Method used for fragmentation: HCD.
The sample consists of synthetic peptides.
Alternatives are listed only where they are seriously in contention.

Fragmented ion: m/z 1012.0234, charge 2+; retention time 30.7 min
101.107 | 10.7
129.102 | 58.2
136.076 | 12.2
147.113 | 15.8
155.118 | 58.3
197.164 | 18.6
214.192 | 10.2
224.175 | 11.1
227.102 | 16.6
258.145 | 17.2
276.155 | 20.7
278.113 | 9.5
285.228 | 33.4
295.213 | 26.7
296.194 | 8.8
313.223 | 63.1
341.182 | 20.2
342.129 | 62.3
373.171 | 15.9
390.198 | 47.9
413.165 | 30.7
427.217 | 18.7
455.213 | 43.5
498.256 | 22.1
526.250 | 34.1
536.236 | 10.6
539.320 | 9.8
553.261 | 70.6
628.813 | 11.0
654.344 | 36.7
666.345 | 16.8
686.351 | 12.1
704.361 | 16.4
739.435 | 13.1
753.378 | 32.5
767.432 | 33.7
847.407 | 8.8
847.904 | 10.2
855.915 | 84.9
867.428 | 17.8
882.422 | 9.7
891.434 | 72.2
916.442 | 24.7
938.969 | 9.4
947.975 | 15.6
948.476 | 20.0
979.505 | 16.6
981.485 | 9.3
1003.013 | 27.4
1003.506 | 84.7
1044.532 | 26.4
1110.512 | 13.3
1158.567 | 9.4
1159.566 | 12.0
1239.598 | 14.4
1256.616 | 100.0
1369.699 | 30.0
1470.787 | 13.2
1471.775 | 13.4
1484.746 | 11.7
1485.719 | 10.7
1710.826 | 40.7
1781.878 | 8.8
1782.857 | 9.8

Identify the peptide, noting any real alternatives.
{"KIAPEDLPDKYSIYNEK": 0.99}

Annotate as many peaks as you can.
147.11 [y1 +K] | 276.16 [y2 +E] | 390.20 [y3 +N] | 553.26 [y4 +Y] | 666.35 [y5 +I] | 753.38 [y6 +S] | 916.44 [y7 +Y] | 1044.53 [y8 +K] | 1159.57 [y9 +D] | 1256.62 [y10 +P] | 628.81 [y10(2+)] | 1369.70 [y11 +L] | 1710.83 [y14 +PED] | 855.92 [y14(2+)] | 891.43 [y15(2+) +A] | 947.98 [y16(2+) +I] | 313.22 [b3 +KIA] | 539.32 [b5 +PE] | 654.34 [b6 +D] | 767.43 [b7 +L] | 979.51 [b9 +PD] | 1470.79 [b13] | 938.97 [b16(2+) +YNE] | 129.10 [y1-H2O] | 258.15 [y2-H2O] | 373.17 [y3-NH3] | 536.24 [y4-NH3] | 1239.60 [y10-NH3] | 847.41 [y14-NH3(2+)] | 882.42 [y15-H2O(2+)] | 224.18 [b2-H2O] | 295.21 [b3-H2O] | 296.19 [b3-NH3] | 101.11 [a1] | 214.19 [a2] | 285.23 [a3] | 739.44 [a7] | 1003.01 [precursor-H2O(2+)] | 1003.51 [precursor-NH3(2+)] | 227.10 [PE internal] | 278.11 [YN internal] | 341.18 [PDK internal] | 342.13 [PED internal] | 413.17 [APED internal] | 455.21 [PEDL internal] | 704.36 [PDKYSI internal] | 136.08 [imm. Y] | 847.90 [y14-NH3(2+)+i] | 948.48 [y16(2+)+i]